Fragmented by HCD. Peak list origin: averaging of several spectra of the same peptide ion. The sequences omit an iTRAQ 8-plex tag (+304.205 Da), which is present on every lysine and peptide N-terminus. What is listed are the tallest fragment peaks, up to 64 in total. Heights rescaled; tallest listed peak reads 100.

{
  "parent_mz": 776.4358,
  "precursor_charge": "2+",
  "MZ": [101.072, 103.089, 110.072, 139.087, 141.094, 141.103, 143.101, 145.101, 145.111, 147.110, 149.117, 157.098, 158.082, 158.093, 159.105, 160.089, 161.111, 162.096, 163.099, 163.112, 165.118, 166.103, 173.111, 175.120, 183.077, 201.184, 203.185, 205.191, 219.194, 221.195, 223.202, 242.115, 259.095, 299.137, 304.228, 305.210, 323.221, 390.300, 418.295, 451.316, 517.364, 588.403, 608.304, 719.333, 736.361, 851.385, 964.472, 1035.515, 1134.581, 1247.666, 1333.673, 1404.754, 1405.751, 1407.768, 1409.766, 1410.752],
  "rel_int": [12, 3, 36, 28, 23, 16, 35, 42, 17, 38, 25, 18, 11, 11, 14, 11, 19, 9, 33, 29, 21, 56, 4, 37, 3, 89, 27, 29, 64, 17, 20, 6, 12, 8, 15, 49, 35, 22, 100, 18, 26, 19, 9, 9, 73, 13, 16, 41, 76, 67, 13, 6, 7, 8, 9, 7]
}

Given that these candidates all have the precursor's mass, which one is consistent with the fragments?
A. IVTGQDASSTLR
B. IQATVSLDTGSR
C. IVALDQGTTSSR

Candidate C: IVALDQGTTSSR.

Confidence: confident
Annotation:
* 101.072 = immonium Q
* 158.093 = y_1-NH3+
* 175.120 = y_1+
* 305.210 = cleaved tag
* 390.300 = a_1+
* 418.295 = b_1+
* 517.364 = b_2+
* 588.403 = b_3+
* 608.304 = y_6+
* 719.333 = y_7-NH3+
* 736.361 = y_7+
* 851.385 = y_8+
* 964.472 = y_9+
* 1035.515 = y_10+
* 1134.581 = y_11+